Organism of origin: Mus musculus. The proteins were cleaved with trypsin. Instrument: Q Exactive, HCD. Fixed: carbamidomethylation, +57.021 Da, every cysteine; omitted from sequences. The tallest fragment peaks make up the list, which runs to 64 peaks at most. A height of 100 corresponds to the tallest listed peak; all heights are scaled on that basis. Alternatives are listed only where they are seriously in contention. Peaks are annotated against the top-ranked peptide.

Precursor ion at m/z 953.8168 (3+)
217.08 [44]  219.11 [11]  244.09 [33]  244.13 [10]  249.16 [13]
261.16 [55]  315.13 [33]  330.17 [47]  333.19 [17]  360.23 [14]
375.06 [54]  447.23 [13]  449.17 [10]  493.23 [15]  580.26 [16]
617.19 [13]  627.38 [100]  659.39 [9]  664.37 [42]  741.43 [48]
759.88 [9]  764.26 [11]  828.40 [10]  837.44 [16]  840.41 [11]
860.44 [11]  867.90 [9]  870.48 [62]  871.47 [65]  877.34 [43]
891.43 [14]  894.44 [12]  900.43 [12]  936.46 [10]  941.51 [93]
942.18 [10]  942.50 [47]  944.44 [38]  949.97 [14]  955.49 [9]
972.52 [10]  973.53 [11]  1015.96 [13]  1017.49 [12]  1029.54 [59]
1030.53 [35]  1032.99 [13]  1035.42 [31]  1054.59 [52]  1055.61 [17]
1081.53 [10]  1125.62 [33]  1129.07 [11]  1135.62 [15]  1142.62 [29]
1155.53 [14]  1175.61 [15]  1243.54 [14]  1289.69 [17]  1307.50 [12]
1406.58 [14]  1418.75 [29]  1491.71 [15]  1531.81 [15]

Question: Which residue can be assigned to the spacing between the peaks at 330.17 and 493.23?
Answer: Gap 163.06: tyrosine (Y), residue mass 163.06.

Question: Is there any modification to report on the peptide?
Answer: Modifications to report: none.

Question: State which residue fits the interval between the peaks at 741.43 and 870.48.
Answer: The gap equals 129.05 and corresponds to glutamate (E), which has a residue mass of 129.04.

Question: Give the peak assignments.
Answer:
- 261.16: y2
- 360.23: y3
- 627.38: y6
- 741.43: y7
- 870.48: y8
- 941.51: y9
- 1054.59: y10
- 1125.62: y11
- 217.08: b2
- 330.17: b3
- 493.23: b4
- 580.26: b5
- 1491.71: b14
- 244.13: y2-NH3
- 1175.61: y23-NH3++
- 315.13: int NEA

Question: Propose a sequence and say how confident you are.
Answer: SELYSPLSGEVTEVNEALAENPGLVNK (99%)

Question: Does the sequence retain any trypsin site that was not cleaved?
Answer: The peptide contains none.

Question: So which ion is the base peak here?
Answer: The ion at m/z 627.38 is y6, corresponding to the last 6 residues (PGLVNK), charge 1+.